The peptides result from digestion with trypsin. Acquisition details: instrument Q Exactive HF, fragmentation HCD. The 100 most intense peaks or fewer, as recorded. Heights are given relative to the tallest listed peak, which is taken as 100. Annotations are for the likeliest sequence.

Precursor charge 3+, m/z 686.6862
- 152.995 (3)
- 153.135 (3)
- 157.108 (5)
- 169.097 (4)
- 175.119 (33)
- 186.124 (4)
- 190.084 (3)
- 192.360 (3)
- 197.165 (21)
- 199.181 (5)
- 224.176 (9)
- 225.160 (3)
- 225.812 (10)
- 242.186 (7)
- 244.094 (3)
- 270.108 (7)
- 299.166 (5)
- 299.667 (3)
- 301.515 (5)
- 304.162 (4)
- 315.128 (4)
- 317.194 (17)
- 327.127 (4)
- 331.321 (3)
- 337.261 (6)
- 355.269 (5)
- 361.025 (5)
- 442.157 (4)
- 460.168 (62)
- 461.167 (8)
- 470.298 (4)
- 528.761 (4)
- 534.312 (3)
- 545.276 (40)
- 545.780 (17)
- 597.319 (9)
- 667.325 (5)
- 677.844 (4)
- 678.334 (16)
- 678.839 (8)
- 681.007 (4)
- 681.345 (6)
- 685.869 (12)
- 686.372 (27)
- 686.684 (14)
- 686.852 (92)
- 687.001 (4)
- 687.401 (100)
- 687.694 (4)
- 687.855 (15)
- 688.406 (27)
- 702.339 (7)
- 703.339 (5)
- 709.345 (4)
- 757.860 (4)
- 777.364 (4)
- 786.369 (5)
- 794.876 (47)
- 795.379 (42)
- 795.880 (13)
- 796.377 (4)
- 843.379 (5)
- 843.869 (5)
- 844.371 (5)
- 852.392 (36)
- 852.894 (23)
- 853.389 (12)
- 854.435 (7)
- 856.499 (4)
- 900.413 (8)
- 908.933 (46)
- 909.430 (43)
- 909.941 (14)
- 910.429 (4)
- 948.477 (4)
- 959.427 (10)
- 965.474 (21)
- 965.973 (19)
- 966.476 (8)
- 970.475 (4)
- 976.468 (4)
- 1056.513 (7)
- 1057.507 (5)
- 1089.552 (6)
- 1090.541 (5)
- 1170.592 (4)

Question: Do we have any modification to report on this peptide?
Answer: No.

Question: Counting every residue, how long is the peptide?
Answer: It has 17 residues.

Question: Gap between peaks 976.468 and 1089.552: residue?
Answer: Gap: 113.084 | Match: leucine or isoleucine (L/I) | Residue mass: 113.084

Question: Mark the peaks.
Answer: 157.108 y1-H2O+, 175.119 y1+, 224.176 b2-H2O+, 225.160 b2-NH3+, 242.186 b2+, 244.094 internal QD, 299.166 y4++, 299.667 y4++ isotope, 304.162 y2+, 315.128 internal AQD, 337.261 b3-H2O+, 355.269 b3+, 470.298 b4+, 545.276 y8++, 545.780 y8++ isotope, 597.319 y4+, 681.007 prec-NH3+++, 681.345 prec-NH3+++ isotope, 686.684 prec+++, 702.339 y11++, 709.345 y5-NH3+, 757.860 y12-NH3++, 786.369 y13-NH3++, 794.876 y13++, 795.379 y13++ isotope, 795.880 y13++ 2nd isotope, 796.377 y13++ 3rd isotope, 843.379 y14-H2O++, 843.869 y14-NH3++, 844.371 y14-NH3++ isotope, 852.392 y14++, 852.894 y14++ isotope, 853.389 y14++ 2nd isotope, 900.413 y15-NH3++, 908.933 y15++, 909.430 y15++ isotope, 959.427 y7-NH3+, 965.474 y16++, 965.973 y16++ isotope, 966.476 y16++ 2nd isotope, 976.468 y7+, 1089.552 y8+

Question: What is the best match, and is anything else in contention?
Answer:
  KLIDGQAQDISYEHRER (99%)